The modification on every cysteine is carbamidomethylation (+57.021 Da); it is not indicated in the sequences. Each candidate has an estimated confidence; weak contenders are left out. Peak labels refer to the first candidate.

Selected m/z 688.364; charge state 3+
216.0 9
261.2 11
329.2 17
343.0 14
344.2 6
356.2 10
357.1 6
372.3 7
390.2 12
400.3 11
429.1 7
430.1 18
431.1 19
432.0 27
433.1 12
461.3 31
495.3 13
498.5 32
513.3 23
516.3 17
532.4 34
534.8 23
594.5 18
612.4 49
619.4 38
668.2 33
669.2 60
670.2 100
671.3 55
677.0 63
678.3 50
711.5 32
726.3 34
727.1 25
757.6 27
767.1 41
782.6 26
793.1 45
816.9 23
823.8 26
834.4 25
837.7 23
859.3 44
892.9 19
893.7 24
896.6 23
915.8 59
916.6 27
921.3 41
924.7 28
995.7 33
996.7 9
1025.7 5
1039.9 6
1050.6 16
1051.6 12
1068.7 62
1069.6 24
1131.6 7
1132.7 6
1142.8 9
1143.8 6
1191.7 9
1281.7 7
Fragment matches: 261.2 (y2 +NK), 390.2 (y3 +E), 461.3 (y4 +A), 532.4 (y5 +A), 619.4 (y6 +S), 834.4 (y8 +NT), 921.3 (y9 +S), 1068.7 (y10 +F), 534.8 (y10++), 1281.7 (y12 +NV), 677.0 (y13++ +A), 726.3 (y14++ +V), 924.7 (y18++), 216.0 (b2 +SQ), 329.2 (b3 +I), 400.3 (b4 +A), 513.3 (b5 +L), 612.4 (b6 +V), 711.5 (b7 +V), 356.2 (b7++), 782.6 (b8 +A), 896.6 (b9 +N), 995.7 (b10 +V), 498.5 (b10++), 1142.8 (b11 +F), 837.7 (b17++), 495.3 (b5-H2O), 594.5 (b6-H2O), 757.6 (b15-H2O++), 793.1 (b16-H2O++), 996.7 (b10 iso1), 1069.6 (y10 iso1), 1143.8 (b11 iso1)
Peptide: SQIALVVANVFSNTSAAENK
Confidence in the match: 99%
Cleavages seen: 16 of 19
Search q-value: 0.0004
Precursor neutral mass: 2062.070 Da
Residues whose order the peaks leave open: S1-Q2, N13-T14, N19-K20

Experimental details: The specimen is from Populus tremula x Populus alba. The study asks whether poplar LYM2 paralogs and PcLYM2-2 splice variants are made as proteins and bind chitin. Leaf protein extracts of soil-grown grey poplar were enriched on chitin magnetic beads, and the pull-downs were separated by SDS-PAGE, digested in-gel and analysed by LC-MS/MS; there is no control group. Sample details: strain: INRA 717-1B4; material: leaf; extract: chitin bead affinity pull-down, SDS-PAGE gel slice in-gel tryptic digest. The peptides result from digestion with trypsin. For these measurements the instrument was LTQ Orbitrap Velos. Expect fragment mass errors of up to 0.5 m/z.